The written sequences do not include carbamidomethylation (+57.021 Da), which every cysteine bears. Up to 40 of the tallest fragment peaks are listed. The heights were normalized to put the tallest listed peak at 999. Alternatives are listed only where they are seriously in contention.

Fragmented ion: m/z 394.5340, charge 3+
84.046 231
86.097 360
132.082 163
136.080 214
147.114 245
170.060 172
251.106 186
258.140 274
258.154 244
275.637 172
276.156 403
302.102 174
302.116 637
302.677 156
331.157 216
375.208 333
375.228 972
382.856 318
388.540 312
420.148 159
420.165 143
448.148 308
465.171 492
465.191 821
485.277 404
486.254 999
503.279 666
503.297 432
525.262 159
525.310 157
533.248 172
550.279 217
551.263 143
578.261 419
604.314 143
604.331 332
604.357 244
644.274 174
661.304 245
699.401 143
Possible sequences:
1. WDYLTQVEK, 99%
Modified residues: none; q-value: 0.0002; Neutral mass: 1180.580 Da
Fragment matches:
84.046,imm. E-H2O
86.097,imm. L/I
147.114,y1
258.140,y2-H2O
276.156,y2
302.116,b2
375.228,y3
465.171,b3
485.277,y4-H2O
486.254,y4-NH3
503.279,y4
578.261,b4
604.331,y5
661.304,b5-H2O
699.401,y6-H2O

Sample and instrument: The sample derives from Homo sapiens. Experimental condition: strain: 585A1 induced pluripotent stem cell line; material: cells. The sample was digested using trypsin. Source instrument: TripleTOF 5600.